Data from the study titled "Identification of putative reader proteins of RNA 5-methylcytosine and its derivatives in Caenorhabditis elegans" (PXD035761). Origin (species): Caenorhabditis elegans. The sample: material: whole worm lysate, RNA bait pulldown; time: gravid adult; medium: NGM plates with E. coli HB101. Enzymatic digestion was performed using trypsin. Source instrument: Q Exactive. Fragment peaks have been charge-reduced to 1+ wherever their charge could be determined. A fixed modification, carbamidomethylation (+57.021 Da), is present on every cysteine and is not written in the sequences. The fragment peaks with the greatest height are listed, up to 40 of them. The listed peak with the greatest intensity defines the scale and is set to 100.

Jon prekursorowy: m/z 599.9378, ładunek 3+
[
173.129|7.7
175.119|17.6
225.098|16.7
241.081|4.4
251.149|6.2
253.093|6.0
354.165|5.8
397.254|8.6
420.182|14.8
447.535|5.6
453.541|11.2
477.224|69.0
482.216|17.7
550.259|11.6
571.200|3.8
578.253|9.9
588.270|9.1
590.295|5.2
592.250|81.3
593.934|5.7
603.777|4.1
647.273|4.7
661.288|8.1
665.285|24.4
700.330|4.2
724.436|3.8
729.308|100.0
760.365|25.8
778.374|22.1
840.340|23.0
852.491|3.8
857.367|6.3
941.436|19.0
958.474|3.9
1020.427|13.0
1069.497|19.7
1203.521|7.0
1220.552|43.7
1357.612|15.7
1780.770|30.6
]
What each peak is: y1 (175.119), y4 (477.224), y5 (592.250), y6 (729.308), y7 (857.367), y8 (1020.427), y10 (1220.552), y11 (1357.612), y12^3+ (482.216), b2 (241.081), b3 (354.165), b5 (578.253), b6 (665.285), b7 (778.374), b8 (941.436), b9 (1069.497), b10^2+ (603.777), b11^2+ (661.288), y7-NH3 (840.340), y7-H2O^2+ (420.182), y10-NH3 (1203.521), b6-H2O (647.273), b7-H2O (760.365), a5 (550.259), precursor-H2O^3+ (593.934), SH internal (225.098), HD internal (253.093)
Sequence: (pyro)-QELSHSLYQHDAACR
Confidence in the match: confident, 99%
Next best: none
Precursor error: +0.9 ppm
Protein's organism: Caenorhabditis elegans
Precursor neutral mass: 1796.792 Da
Order taken from the database: Q1-E2, A12-C14